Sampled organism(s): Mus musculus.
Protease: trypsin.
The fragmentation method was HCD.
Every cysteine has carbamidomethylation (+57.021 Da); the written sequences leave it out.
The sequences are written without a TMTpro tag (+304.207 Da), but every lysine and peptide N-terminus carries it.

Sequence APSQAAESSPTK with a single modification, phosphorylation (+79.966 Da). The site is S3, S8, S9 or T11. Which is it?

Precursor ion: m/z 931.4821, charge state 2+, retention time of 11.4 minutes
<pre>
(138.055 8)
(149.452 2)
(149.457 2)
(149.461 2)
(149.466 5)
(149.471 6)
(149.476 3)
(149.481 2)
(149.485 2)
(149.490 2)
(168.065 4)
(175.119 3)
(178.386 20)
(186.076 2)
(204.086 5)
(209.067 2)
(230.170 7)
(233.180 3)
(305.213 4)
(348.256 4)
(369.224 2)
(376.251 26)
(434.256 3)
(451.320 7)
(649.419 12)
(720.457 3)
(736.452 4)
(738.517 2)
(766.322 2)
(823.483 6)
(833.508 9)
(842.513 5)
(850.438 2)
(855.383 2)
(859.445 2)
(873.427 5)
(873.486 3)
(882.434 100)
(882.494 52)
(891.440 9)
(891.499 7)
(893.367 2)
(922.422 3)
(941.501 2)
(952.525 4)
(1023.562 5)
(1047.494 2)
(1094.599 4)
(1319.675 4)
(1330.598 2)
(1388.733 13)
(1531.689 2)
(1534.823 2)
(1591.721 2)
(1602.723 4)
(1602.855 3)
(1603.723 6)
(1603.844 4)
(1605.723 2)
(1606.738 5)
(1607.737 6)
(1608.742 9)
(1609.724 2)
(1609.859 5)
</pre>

A modification at S3 accounts for y5+ at 823.483, y6+ at 952.525 and y7+ at 1023.562, whereas one at S8 does not. y4+ at 736.452, y5+ at 823.483 and y7+ at 1023.562 can be explained by S3 but not by S9. Agreement with y3+ at 649.419, y5+ at 823.483 and y7+ at 1023.562 is found for S3 but not for T11. It is on S3, making the peptide APS[+79.9663]QAAESSPTK.

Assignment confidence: almost certain
Peaks accounted for:
mz,ion
451.320,y1+
649.419,y3+
736.452,y4+
823.483,y5+
952.525,y6+
1023.562,y7+
1094.599,y8+
376.251,b1+
1388.733,y11-H3PO4+
941.501,b7-H3PO4+
348.256,a1+
882.494,p-H3PO4++
305.213,whole tag